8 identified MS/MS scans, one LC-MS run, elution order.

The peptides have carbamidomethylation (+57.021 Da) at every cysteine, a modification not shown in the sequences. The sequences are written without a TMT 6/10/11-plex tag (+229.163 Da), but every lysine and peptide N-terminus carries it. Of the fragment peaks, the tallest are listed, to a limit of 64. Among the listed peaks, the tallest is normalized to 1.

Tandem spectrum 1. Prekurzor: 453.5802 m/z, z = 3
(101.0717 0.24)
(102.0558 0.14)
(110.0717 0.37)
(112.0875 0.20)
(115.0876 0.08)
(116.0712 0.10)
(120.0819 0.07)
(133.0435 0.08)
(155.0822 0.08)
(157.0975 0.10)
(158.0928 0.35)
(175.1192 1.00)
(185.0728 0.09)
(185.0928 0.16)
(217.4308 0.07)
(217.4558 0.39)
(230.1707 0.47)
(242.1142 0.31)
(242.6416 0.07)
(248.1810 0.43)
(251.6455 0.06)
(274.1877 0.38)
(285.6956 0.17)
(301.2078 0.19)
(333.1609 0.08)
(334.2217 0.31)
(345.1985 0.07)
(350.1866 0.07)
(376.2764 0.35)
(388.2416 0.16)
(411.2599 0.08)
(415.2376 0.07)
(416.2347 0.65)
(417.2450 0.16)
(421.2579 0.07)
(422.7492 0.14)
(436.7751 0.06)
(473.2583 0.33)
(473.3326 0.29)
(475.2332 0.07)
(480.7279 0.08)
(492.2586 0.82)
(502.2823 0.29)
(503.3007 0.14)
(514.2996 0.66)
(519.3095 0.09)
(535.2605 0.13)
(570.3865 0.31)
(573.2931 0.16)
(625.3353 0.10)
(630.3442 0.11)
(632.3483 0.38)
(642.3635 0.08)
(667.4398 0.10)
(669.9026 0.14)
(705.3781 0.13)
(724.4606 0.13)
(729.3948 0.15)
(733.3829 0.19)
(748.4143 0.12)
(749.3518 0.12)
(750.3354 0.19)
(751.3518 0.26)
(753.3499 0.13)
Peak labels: imm(Q) at 101.0717 | imm(E) at 102.0558 | imm(R-NH3) at 112.0875 | y1-NH3 at 158.0928 | y1 at 175.1192 | tag ion at 230.1707 | b1 at 301.2078 | b2 at 388.2416 | y3 at 417.2450 | b3 at 502.2823 | y4 at 514.2996 | y5-NH3 at 625.3353 | b4 at 630.3442 | y5 at 642.3635 | y6 at 729.3948
Peptide: ASNQSQPLER (prob. 99%)

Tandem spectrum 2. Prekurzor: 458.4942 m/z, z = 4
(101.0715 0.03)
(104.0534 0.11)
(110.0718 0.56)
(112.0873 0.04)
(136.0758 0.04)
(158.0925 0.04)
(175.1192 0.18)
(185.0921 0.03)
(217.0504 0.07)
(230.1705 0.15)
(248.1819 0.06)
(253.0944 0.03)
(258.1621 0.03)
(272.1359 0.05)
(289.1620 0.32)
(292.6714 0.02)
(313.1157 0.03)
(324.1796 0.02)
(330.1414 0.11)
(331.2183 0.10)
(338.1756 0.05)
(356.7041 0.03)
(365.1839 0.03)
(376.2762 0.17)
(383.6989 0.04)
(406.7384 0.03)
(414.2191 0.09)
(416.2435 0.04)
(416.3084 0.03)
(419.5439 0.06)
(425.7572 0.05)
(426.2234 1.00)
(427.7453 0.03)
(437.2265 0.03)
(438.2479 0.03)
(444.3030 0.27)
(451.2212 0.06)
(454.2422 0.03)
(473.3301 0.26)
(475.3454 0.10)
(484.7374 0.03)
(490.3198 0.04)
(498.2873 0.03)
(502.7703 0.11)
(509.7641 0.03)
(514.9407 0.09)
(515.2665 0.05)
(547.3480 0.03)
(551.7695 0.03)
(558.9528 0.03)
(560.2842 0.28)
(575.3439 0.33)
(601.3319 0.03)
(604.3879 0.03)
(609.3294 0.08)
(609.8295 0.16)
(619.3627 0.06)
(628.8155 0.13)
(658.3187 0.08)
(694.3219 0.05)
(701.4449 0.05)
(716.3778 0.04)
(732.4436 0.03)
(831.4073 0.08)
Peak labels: imm(M) at 104.0534 | imm(H) at 110.0718 | imm(R-NH3) at 112.0873 | y1-NH3 at 158.0925 | y1 at 175.1192 | tag ion at 230.1705 | int HD at 253.0944 | y2-NH3 at 272.1359 | y2 at 289.1620 | b1 at 331.2183 | b4(2+) at 356.7041 | b5(2+) at 414.2191 | a2 at 416.3084 | y8(3+) at 419.5439 | y5(2+) at 438.2479 | b2 at 444.3030 | p-NH3(4+) at 454.2422 | y6(2+) at 502.7703 | b9(3+) at 514.9407 | a3 at 547.3480 | y7-NH3(2+) at 551.7695 | y7(2+) at 560.2842 | b3 at 575.3439 | y8(2+) at 628.8155 | int DENK at 716.3778
Peptide: TIMHDENKDNR (prob. 99%)

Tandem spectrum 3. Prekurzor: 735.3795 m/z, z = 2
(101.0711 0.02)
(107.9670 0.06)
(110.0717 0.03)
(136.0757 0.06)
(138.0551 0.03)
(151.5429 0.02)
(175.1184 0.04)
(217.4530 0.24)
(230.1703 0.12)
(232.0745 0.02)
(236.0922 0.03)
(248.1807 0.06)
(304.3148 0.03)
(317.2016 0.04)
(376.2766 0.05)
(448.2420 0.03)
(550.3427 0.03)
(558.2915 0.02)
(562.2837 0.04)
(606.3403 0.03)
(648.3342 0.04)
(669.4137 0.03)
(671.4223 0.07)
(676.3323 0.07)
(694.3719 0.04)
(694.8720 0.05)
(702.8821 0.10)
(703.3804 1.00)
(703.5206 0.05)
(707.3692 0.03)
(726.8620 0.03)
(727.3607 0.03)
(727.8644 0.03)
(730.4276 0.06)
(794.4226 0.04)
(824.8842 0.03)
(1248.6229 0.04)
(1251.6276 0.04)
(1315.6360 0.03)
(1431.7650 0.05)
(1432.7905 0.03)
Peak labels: tag ion at 230.1703 | b1 at 317.2016 | y1 at 376.2766 | b2 at 448.2420 | y3 at 550.3427 | b3 at 562.2837 | a4 at 648.3342 | b4 at 676.3323 | p-CH4SO(2+) at 703.3804 | p-NH3(2+) at 726.8620 | p-NH3(2+) M+1 at 727.3607 | p-NH3(2+) M+2 at 727.8644 | y5-CH4SO at 730.4276 | y5 at 794.4226
Peptide: SMNNPM(ox)SSK (prob. 90%)

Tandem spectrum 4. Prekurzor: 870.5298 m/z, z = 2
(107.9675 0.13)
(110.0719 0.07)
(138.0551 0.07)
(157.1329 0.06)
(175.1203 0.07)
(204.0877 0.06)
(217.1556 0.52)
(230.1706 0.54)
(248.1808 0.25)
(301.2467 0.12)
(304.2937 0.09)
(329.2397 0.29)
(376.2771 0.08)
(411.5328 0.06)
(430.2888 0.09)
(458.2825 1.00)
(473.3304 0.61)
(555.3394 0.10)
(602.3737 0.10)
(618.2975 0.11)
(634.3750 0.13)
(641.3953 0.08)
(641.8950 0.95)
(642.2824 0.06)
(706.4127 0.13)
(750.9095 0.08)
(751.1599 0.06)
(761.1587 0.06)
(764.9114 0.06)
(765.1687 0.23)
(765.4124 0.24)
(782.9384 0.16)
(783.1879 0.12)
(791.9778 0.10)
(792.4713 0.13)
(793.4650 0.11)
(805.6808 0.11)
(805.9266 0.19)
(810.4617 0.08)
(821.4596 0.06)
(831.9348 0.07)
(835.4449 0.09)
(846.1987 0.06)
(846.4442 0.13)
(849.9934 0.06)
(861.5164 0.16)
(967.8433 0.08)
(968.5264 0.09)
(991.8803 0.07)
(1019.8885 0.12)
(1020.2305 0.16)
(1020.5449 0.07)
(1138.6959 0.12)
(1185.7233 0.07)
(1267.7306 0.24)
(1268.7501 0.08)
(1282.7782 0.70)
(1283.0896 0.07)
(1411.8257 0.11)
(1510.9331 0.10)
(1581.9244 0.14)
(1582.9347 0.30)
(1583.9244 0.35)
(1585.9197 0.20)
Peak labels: tag ion at 230.1706 | a1 at 301.2467 | b1 at 329.2397 | y1 at 376.2771 | a2 at 430.2888 | b2 at 458.2825 | y2 at 473.3304 | b3 at 555.3394 | y3 at 602.3737 | b7(2+) at 634.3750 | y7(2+) at 641.8950 | y8(2+) at 706.4127 | int PPKEE at 810.4617 | p-H2O(2+) at 861.5164 | b6 at 1138.6959 | y6 at 1185.7233 | b7 at 1267.7306 | y7 at 1282.7782 | y8 at 1411.8257
Peptide: VEPPKEEPK (prob. 98%)

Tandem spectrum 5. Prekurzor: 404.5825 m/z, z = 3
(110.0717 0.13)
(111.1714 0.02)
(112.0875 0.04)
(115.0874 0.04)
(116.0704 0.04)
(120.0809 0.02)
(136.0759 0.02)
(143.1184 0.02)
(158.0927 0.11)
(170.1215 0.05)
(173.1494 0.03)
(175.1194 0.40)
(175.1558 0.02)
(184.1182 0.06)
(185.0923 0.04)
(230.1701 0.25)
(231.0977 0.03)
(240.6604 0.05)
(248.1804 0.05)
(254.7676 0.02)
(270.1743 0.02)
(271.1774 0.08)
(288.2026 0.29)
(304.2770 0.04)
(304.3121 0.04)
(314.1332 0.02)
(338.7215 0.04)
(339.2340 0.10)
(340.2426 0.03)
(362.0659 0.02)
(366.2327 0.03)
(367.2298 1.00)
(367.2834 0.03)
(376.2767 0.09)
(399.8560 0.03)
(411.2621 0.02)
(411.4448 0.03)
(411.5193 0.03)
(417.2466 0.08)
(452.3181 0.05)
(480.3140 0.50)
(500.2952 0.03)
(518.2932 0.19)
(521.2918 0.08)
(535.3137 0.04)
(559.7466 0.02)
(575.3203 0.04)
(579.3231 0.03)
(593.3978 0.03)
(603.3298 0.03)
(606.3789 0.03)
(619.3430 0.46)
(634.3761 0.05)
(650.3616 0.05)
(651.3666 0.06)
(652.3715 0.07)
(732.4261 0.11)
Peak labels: imm(H) at 110.0717 | imm(R-NH3) at 112.0875 | y1-NH3 at 158.0927 | y1 at 175.1194 | b1(2+) at 184.1182 | tag ion at 230.1701 | int TE at 231.0977 | b2(2+) at 240.6604 | y2-NH3 at 271.1774 | y2 at 288.2026 | b4-H2O(2+) at 338.7215 | a1 at 339.2340 | b1 at 367.2298 | y3 at 417.2466 | a2 at 452.3181 | b2 at 480.3140 | y4 at 518.2932 | b3 at 593.3978 | y5 at 619.3430 | y6 at 732.4261
Peptide: HILTTELR (prob. 99%)

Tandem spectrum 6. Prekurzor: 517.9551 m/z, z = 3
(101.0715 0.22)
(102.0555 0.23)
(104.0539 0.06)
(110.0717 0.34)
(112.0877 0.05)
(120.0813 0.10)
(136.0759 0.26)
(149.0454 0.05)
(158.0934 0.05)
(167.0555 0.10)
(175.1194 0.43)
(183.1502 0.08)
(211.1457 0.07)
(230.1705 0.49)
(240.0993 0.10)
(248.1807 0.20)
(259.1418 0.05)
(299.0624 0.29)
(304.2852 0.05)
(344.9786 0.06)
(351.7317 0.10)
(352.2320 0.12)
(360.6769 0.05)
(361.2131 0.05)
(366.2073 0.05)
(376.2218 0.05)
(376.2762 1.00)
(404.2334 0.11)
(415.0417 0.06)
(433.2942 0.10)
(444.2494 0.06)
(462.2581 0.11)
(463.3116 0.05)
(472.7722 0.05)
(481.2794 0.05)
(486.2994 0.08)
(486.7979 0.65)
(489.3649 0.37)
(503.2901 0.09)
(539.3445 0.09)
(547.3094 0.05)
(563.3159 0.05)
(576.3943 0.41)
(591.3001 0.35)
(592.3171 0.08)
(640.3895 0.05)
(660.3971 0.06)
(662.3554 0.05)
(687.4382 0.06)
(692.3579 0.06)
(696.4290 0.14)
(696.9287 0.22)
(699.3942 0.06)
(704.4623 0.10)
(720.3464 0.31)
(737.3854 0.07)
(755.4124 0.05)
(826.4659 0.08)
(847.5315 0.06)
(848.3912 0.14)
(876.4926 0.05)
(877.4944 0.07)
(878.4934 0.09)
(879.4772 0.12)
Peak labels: imm(Q) at 101.0715 | imm(E) at 102.0555 | imm(M) at 104.0539 | tag ion at 230.1705 | b1 at 361.2131 | y1 at 376.2762 | b2-H2O at 444.2494 | b2 at 462.2581 | y6-NH3(2+) at 472.7722 | y6(2+) at 481.2794 | y2 at 489.3649 | a3 at 563.3159 | y3 at 576.3943 | b3 at 591.3001 | y4 at 704.4623 | b4 at 720.3464 | b5 at 848.3912
Peptide: MTEEQQSLK (prob. 99%)

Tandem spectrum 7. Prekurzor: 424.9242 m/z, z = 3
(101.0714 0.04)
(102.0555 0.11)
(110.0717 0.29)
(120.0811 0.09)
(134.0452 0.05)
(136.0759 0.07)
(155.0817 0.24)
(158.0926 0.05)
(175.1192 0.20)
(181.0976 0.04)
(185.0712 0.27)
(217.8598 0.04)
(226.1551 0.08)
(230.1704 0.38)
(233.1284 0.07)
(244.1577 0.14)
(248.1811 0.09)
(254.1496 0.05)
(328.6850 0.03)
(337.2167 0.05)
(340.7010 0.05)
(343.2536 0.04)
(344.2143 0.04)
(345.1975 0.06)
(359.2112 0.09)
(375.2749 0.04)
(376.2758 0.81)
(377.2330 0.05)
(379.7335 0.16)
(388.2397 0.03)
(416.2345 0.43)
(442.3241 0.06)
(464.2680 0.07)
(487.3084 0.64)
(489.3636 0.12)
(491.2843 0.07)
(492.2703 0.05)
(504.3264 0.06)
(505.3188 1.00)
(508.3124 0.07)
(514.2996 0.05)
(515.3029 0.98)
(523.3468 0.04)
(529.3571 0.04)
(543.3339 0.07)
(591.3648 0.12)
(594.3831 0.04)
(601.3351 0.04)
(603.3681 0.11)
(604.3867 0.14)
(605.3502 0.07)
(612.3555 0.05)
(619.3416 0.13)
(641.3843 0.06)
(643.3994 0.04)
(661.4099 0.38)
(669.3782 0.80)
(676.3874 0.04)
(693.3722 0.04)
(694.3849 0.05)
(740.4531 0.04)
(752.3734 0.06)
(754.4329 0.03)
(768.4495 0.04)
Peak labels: imm(E) at 102.0555 | int PG at 155.0817 | tag ion at 230.1704 | y2-H2O(2+) at 244.1577 | int GVP at 254.1496 | b1 at 359.2112 | y1 at 376.2758 | y5(2+) at 379.7335 | a2 at 388.2397 | b2 at 416.2345 | a3 at 487.3084 | y2 at 505.3188 | b3 at 515.3029 | y3 at 604.3867 | b4 at 612.3555 | a5 at 641.3843 | y4-H2O at 643.3994 | y4 at 661.4099 | b5 at 669.3782 | y5-H2O at 740.4531 | b6 at 768.4495
Peptide: EGVPGVEK (prob. 99%)

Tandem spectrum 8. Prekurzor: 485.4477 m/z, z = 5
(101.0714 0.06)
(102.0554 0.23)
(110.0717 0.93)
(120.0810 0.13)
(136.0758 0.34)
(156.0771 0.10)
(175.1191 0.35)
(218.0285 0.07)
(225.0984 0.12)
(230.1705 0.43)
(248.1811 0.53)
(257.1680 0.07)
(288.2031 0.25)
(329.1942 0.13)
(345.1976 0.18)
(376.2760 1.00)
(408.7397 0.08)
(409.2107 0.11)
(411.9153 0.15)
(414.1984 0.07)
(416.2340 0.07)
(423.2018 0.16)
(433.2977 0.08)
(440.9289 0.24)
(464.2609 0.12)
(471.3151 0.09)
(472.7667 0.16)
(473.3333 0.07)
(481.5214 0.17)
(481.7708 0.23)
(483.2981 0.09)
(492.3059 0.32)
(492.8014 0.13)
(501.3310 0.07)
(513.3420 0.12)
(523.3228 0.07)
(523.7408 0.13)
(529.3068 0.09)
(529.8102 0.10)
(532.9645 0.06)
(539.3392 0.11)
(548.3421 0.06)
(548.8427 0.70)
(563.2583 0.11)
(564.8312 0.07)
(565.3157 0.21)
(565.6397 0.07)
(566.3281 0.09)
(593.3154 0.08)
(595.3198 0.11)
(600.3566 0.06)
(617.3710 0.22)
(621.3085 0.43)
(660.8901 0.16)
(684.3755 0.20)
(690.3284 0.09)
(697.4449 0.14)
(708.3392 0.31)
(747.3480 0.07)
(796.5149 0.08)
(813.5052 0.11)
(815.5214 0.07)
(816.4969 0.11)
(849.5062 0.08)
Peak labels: imm(E) at 102.0554 | imm(H) at 110.0717 | imm(Y) at 136.0758 | tag ion at 230.1705 | y2(2+) at 257.1680 | y1 at 376.2760 | b2 at 416.2340 | b7(2+) at 523.7408 | b4-H2O at 690.3284 | b4 at 708.3392
Peptide: ADYESHNLYTCEVVHK (prob. 90%)

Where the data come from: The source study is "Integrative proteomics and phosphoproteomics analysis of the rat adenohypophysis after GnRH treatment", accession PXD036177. The sample comes from Rattus norvegicus. Adenohypophysis lysed in 8 M urea, reduced, alkylated, trypsin digested, TMT labelled, high-pH reverse-phase fractionated, IMAC phosphopeptide enrichment; EASY-nLC 1200 nanoLC coupled to Q Exactive HF-X, DDA, MaxQuant. Sample details: material: adenohypophysis; multiplexed conditions: negative control and GnRH (gonadorelin) treated. Digestion of the proteins employed trypsin. Dissociation method: HCD.